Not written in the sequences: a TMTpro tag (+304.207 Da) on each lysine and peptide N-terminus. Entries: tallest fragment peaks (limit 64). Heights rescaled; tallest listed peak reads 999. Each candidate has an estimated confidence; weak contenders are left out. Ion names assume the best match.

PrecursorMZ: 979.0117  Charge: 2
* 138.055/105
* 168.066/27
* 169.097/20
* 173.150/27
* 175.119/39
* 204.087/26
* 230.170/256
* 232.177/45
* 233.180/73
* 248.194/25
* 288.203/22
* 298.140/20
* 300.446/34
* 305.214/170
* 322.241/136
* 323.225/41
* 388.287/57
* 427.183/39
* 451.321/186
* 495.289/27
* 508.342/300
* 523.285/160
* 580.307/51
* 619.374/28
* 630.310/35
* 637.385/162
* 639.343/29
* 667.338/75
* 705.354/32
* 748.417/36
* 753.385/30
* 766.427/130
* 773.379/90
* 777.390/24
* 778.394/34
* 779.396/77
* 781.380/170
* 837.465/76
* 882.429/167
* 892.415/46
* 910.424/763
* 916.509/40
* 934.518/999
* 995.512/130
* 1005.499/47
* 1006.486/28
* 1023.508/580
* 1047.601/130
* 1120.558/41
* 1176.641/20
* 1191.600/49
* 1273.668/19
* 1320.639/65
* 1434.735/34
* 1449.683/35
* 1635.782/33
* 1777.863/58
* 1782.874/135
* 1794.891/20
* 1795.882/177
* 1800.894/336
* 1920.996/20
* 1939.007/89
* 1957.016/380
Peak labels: y1 at 451.321 | y2 at 508.342 | y3 at 637.385 | y4 at 766.427 | y5 at 837.465 | y6 at 934.518 | y7 at 1047.601 | y8 at 1176.641 | y11 at 1434.735 | b1 at 523.285 | b2 at 580.307 | b3 at 667.338 | b4 at 781.380 | b5 at 910.424 | b6 at 1023.508 | b7 at 1120.558 | b8 at 1191.600 | b9 at 1320.639 | b10 at 1449.683 | y3-H2O at 619.374 | y4-H2O at 748.417 | y6-H2O at 916.509 | y9-NH3 at 1273.668 | b5-H2O at 892.415 | b6-H2O at 1005.499 | b6-NH3 at 1006.486 | a1 at 495.289 | a3 at 639.343 | a4 at 753.385 | a5 at 882.429 | a6 at 995.512 | p at 1957.016 | int PA at 169.097 | int PAE at 298.140 | int PAEE at 427.183 | tag ion at 305.214
Hits:
- W(diox)GSNELPAEEGK, highly likely
PTMs: dioxidation on W1
Elemental formula: C73[13C]14H135N17[15N]4O29
Theoretical neutral mass: 1956.0086 Da
Residues whose order the peaks leave open: none

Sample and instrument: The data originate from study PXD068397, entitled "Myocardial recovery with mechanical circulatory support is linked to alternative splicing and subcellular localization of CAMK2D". This one is from Homo sapiens. Protein cleavage by trypsin. Data were collected on Q Exactive HF-X. Fragments with a clear isotope pattern were recalculated as singly charged ions.